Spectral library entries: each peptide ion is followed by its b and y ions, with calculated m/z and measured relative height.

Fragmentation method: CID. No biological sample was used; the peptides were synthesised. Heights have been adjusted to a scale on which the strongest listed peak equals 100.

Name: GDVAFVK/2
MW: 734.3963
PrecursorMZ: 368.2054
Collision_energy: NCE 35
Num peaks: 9
147.113 44 y(1)
173.056 1 b(2)
246.181 100 y(2)
282.181 1 y(5)^2
339.695 2 y(6)^2
343.161 1 b(4)
393.250 31 y(3)
490.230 8 b(5)
589.298 3 b(6)

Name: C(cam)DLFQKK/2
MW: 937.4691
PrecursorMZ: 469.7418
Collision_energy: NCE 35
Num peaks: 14
147.113 20 y(1)
275.208 27 y(2)
275.671 71 y(4)^2
276.065 71 b(2)
332.213 12 y(5)^2
389.149 54 b(3)
389.727 17 y(6)^2
403.266 19 y(3)
536.217 13 b(4)
550.335 57 y(4)
663.419 100 y(5)
664.276 47 b(5)
778.446 9 y(6)
792.371 18 b(6)

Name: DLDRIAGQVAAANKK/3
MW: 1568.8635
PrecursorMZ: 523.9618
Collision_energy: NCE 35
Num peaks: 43
147.113 1 y(1)
195.129 1 y(3)^2
229.118 5 b(2)
230.648 1 y(4)^2
266.166 4 y(5)^2
275.208 2 y(2)
301.685 13 y(6)^2
307.169 1 b(5)^2
342.687 3 b(6)^2
344.145 2 b(3)
351.219 9 y(7)^2
371.198 3 b(7)^2
389.251 5 y(3)
415.248 3 y(8)^2
435.227 30 b(8)^2
443.759 9 y(9)^2
460.288 23 y(4)
479.277 4 y(10)^2
484.762 21 b(9)^2
500.246 4 b(4)
531.325 38 y(5)
535.819 1 y(11)^2
555.799 3 b(11)^2
591.317 1 b(12)^2
602.362 100 y(6)
613.330 13 b(5)
613.870 11 y(12)^2
648.339 1 b(13)^2
671.383 37 y(13)^2
684.367 23 b(6)
701.430 27 y(7)
712.386 3 b(14)^2
727.926 1 y(14)^2
741.389 8 b(7)
829.489 1 y(8)
869.448 53 b(8)
886.510 3 y(9)
957.548 1 y(10)
968.516 12 b(9)
1039.553 3 b(10)
1110.590 1 b(11)
1181.627 1 b(12)
1295.670 1 b(13)

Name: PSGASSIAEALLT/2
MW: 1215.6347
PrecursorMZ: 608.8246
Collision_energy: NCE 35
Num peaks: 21
185.092 1 b(2)
233.150 9 y(2)
242.114 3 b(3)
313.151 1 b(4)
346.234 2 y(3)
400.183 1 b(5)
417.271 1 y(4)
487.215 1 b(6)
546.313 1 y(5)
600.299 27 b(7)
617.350 1 y(6)
671.336 4 b(8)
730.435 1 y(7)
800.378 1 b(9)
817.467 1 y(8)
871.416 16 b(10)
904.499 1 y(9)
975.536 1 y(10)
984.500 100 b(11)
1032.557 1 y(11)
1097.584 6 b(12)

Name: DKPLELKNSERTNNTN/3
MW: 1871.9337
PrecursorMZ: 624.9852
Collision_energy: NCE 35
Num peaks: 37
234.108 1 y(2)
244.129 2 b(2)
341.182 1 b(3)
348.151 1 y(3)
360.175 1 y(6)^2
412.747 1 b(7)^2
454.266 1 b(4)
462.194 1 y(4)
468.212 1 y(8)^2
469.769 1 b(8)^2
513.285 1 b(9)^2
525.234 1 y(9)^2
563.242 2 y(5)
577.806 1 b(10)^2
583.309 2 b(5)
589.281 1 y(10)^2
645.823 3 y(11)^2
655.857 1 b(11)^2
696.393 1 b(6)
706.381 1 b(12)^2
710.345 2 y(12)^2
719.343 1 y(6)
763.402 1 b(13)^2
766.887 2 y(13)^2
815.413 100 y(14)^2
820.424 8 b(14)^2
824.488 1 b(7)
848.386 1 y(7)
870.947 17 b(15)^2
935.418 1 y(8)
938.531 1 b(8)
1025.563 1 b(9)
1049.461 2 y(9)
1154.605 1 b(10)
1177.556 1 y(10)
1290.640 1 y(11)
1310.706 1 b(11)

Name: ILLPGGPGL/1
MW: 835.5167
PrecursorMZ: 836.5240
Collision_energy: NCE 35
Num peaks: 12
286.176 6 y(3)
340.259 1 b(3)
343.198 4 y(4)
400.219 1 y(5)
437.312 1 b(4)
494.334 1 b(5)
497.272 100 y(6)
551.355 12 b(6)
610.356 22 y(7)
648.408 1 b(7)
705.429 3 b(8)
723.440 1 y(8)

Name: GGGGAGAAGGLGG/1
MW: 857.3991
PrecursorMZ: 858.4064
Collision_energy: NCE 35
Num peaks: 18
246.145 1 y(3)
300.130 1 b(5)
303.166 1 y(4)
357.152 1 b(6)
360.188 1 y(5)
428.189 4 b(7)
431.225 16 y(6)
499.226 15 b(8)
502.262 6 y(7)
556.247 6 b(9)
559.283 17 y(8)
613.269 12 b(10)
630.321 7 y(9)
687.342 11 y(10)
726.353 100 b(11)
744.363 18 y(11)
783.374 40 b(12)
801.385 1 y(12)

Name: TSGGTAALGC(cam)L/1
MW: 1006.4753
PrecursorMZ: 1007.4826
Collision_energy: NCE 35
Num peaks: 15
292.133 1 y(2)
303.130 1 b(4)
349.154 2 y(3)
462.238 6 y(4)
475.215 3 b(6)
533.275 22 y(5)
546.252 11 b(7)
604.312 13 y(6)
659.336 39 b(8)
705.360 5 y(7)
716.357 13 b(9)
762.381 8 y(8)
819.403 36 y(9)
876.388 100 b(10)
906.435 1 y(10)

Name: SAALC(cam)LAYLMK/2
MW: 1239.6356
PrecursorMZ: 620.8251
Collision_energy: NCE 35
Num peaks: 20
230.114 19 b(3)
278.153 13 y(2)
313.173 1 y(5)^2
343.198 24 b(4)
391.237 32 y(3)
449.730 6 y(7)^2
503.228 15 b(5)
506.272 12 y(8)^2
541.790 55 y(9)^2
554.301 82 y(4)
577.309 8 y(10)^2
625.338 3 y(5)
687.349 41 b(7)
738.422 34 y(6)
850.413 20 b(8)
898.453 100 y(7)
963.497 21 b(9)
1011.537 30 y(8)
1082.574 27 y(9)
1094.537 47 b(10)

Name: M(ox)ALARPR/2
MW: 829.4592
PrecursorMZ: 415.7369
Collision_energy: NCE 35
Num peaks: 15
175.119 23 y(1)
219.080 21 b(2)
250.159 4 y(4)^2
272.172 38 y(2)
280.155 1 b(5)^2
306.701 23 y(5)^2
332.164 29 b(3)
342.219 10 y(6)^2
403.201 100 b(4)
428.273 18 y(3)
499.310 48 y(4)
559.302 37 b(5)
612.394 18 y(5)
656.355 5 b(6)
683.431 5 y(6)

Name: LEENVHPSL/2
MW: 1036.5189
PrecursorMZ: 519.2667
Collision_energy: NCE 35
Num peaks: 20
219.134 1 y(2)
227.126 1 y(4)^2
243.134 38 b(2)
316.187 21 y(3)
333.682 1 y(6)^2
361.677 1 b(6)^2
372.177 5 b(3)
398.203 1 y(7)^2
410.203 1 b(7)^2
453.246 37 y(4)
462.725 4 y(8)^2
486.219 3 b(4)
552.314 6 y(5)
585.288 16 b(5)
666.357 17 y(6)
722.347 22 b(6)
795.400 100 y(7)
819.400 1 b(7)
906.432 2 b(8)
924.442 9 y(8)